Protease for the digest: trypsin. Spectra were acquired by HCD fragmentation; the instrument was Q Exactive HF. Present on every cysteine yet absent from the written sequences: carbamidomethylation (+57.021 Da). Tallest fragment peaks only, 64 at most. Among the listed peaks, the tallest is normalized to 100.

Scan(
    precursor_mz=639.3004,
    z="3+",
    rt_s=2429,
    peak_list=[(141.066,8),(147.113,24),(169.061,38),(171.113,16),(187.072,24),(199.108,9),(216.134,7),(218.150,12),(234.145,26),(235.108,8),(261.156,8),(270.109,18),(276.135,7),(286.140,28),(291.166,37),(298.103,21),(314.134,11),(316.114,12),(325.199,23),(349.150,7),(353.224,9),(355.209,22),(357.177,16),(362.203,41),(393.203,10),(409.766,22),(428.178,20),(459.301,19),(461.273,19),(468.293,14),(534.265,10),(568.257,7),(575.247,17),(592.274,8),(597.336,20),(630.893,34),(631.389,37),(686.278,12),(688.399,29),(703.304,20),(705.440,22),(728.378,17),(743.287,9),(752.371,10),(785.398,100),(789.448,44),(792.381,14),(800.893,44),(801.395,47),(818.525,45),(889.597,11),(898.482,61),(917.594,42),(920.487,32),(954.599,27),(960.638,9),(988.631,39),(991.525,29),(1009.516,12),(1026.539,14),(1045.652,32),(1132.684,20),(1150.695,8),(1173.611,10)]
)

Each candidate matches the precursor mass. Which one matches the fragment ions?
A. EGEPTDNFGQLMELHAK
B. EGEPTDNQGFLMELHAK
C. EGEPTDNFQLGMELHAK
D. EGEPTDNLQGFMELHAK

Answer: C

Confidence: secure
Matched peaks:
- 147.113: y1
- 169.061: b2-H2O
- 187.072: b2
- 218.150: y2
- 298.103: b3-H2O
- 314.134: int PTD
- 316.114: b3
- 355.209: y3
- 393.203: y7++
- 428.178: int PTDN
- 468.293: y4
- 534.265: y14+++
- 575.247: int PTDNF
- 597.336: y5
- 703.304: int PTDNFQ
- 728.378: y6
- 743.287: b7
- 752.371: y13++
- 785.398: y7
- 792.381: y14-NH3++
- 800.893: y14++
- 801.395: y14++ M+1
- 898.482: y8
- 1009.516: y9-NH3
- 1026.539: y9
- 1173.611: y10